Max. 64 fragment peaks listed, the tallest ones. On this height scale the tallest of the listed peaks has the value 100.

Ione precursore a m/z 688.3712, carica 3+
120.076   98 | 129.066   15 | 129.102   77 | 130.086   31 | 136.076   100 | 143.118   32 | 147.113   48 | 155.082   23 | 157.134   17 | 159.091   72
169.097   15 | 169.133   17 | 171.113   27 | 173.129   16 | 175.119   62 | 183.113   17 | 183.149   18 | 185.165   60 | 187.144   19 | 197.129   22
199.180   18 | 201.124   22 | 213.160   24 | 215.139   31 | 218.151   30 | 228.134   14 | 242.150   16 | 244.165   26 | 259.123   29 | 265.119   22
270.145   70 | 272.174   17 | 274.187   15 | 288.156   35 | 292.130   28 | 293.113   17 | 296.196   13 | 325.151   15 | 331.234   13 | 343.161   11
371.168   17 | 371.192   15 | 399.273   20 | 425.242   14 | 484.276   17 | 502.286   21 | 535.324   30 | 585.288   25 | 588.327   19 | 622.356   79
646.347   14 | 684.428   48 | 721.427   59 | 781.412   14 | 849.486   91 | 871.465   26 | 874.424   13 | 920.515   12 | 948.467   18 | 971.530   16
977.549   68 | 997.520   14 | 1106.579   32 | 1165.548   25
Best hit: SSLLTPGSTLEGAGAVSGFLAK (0.99)
Modified residues: none
Monoisotopic mass: 2062.0946 Da
Error: -1.4 ppm
Share of listed intensity explained: 44%
Bond coverage: 12 of 21
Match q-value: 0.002
Observed mass: 2062.092 Da
Specificity: one end was not made by the enzyme
Fragment assignments:
* 849.49 = y9
* 622.36 = y6
* 129.10 = y1-H2O
* 270.15 = b3-H2O
* 977.55 = y11
* 721.43 = y7
* 147.11 = y1
* 288.16 = b3
* 1106.58 = y12
* 130.09 = y1-NH3
* 535.32 = y5
* 218.15 = y2
* 292.13 = internal-SGF
* 585.29 = internal-PGSTLE
* 201.12 = y2-NH3
* 502.29 = b5
* 484.28 = b5-H2O
* 371.19 = internal-LEGA
* 425.24 = y9^2+
* 228.13 = internal-GAV
* 781.41 = y17^2+
* 331.23 = y3
* 920.52 = y10
* 343.16 = internal-TPGS

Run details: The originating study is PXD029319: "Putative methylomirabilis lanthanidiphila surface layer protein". Sample origin: Candidatus Methylomirabilis lanthanidiphila. Experimental condition: material: enriched S-layer patches from bioreactor enrichment culture; medium: nitrite mineral medium with methane; extract: S-layer enrichment (SDS boiling, ultracentrifugation). Proteolysis: trypsin. Mass spectrometer: Q Exactive.